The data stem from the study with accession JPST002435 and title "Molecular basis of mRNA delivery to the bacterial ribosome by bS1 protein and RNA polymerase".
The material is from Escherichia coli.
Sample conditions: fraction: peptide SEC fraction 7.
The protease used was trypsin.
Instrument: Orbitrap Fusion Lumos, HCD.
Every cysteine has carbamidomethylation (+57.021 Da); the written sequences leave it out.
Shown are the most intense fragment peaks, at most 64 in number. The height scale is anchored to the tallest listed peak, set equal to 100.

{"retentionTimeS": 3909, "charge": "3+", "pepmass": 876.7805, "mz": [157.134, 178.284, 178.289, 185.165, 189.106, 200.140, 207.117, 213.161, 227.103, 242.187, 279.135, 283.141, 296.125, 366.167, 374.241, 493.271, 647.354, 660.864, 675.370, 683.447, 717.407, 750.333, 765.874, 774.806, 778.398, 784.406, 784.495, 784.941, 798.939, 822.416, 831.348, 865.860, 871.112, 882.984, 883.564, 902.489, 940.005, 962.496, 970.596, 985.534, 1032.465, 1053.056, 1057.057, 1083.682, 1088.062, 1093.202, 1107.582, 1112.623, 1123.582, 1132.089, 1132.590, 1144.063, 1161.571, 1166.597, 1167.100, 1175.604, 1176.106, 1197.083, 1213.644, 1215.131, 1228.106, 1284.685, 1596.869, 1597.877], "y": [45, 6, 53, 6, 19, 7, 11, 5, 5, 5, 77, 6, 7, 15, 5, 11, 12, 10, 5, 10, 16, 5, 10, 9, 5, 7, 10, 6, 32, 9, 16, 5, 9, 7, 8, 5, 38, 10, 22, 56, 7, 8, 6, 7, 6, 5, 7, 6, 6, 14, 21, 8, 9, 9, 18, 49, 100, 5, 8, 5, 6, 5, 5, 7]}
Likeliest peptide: RGGSFIGLNPIHALYPANPESASPY
Posterior probability: 90%
Modified residues: none
Elemental formula: C120H178N32O35
Calculated mass: 2627.3132 Da
Share of listed intensity explained: 52%
Backbone bonds with an ion: 10 of 24
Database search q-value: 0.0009
Protein: 4-alpha-glucanotransferase (malQ, P15977)
Protein positions: 177-201
Species: Escherichia coli
Neutral mass: 2627.320 Da
Ions assigned:
279.135	y(2)
283.141	internal PAN
366.167	y(3)
660.864	b(13) 2+
717.407	b(14) 2+
750.333	y(7)
798.939	b(15) 2+
871.112	p-NH3 3+
882.984	b(17) 2+
902.489	b(9)
940.005	b(18) 2+
1032.465	y(10)
1053.056	b(20) 2+
1088.062	b(21)-NH3 2+
1112.623	b(11)
1123.582	b(22)-NH3 2+
1132.089	b(22) 2+
1132.590	b(22) 2+ M+1
1166.597	b(23)-H2O 2+
1167.100	b(23)-NH3 2+
1175.604	b(23) 2+
1176.106	b(23) 2+ M+1
1215.131	b(24)-H2O 2+
1228.106	y(24)-NH3 2+
1596.869	b(15)
1597.877	b(15) M+1